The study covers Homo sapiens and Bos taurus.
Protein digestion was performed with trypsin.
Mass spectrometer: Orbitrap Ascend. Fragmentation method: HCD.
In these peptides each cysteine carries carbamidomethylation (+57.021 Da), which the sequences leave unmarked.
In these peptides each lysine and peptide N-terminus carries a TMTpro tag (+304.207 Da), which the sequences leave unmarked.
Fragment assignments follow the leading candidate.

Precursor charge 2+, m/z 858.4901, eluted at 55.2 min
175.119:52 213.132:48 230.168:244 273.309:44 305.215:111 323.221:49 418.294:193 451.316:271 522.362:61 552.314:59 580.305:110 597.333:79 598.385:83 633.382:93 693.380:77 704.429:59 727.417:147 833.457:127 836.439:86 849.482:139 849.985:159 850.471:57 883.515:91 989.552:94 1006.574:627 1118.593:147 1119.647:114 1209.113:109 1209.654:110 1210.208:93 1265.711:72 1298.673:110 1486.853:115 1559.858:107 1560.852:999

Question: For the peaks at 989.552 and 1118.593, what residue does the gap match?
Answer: The gap comes to 129.041. The residue that fits is glutamate (E), residue mass 129.043.

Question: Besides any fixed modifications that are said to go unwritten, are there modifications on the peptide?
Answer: Modifications to report: none.

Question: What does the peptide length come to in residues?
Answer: 10 amino acid residues.

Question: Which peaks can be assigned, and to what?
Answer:
451.32,y1 +K
598.39,y2 +F
727.42,y3 +E
883.52,y5 +GV
1298.67,y9
418.29,b1 +L
633.38,b3 +TN
704.43,b4 +A
833.46,b5 +E
989.55,b7 +GV
1118.59,b8 +E
849.48,parent-H2O++
849.99,parent-NH3++

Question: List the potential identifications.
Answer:
  LTNAEGVEFK | almost certain

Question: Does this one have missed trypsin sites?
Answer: Zero missed sites.